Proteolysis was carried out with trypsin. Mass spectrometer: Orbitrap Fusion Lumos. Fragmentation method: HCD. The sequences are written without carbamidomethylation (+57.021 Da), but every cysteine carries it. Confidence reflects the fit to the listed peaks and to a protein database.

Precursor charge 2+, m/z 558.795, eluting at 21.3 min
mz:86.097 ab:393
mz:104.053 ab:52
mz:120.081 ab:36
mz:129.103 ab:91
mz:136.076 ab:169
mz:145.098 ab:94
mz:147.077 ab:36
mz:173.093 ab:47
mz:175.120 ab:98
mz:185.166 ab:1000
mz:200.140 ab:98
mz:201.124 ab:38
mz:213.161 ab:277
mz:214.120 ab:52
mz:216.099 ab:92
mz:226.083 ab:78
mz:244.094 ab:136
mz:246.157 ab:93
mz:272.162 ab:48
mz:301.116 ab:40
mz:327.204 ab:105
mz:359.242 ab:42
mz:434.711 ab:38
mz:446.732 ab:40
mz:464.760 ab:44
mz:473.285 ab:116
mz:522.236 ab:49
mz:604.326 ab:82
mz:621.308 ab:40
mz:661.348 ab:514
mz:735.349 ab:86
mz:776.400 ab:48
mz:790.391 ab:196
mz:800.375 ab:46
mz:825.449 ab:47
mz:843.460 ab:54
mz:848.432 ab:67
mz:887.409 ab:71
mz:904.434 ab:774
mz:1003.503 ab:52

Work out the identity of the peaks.
175.120: y(1), 246.157: y(2), 359.242: y(3), 473.285: y(4), 604.326: y(5), 661.348: y(6), 790.391: y(7), 904.434: y(8), 1003.503: y(9), 213.161: b(2), 327.204: b(3), 887.409: y(8)-NH3, 185.166: a(2), 214.120: internal VN, 216.099: internal NE-CO, 226.083: internal NE-H2O, 244.094: internal NE, 301.116: internal NEG, 86.097: imm(L/I), 104.053: imm(M)

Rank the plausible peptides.
  LVNEGMNIAR [99%]

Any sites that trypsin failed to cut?
Count: 0.

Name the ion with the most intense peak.
Assignment for m/z 185.166: a(2), i.e. the first 2 residues (LV), charge 1+, minus CO.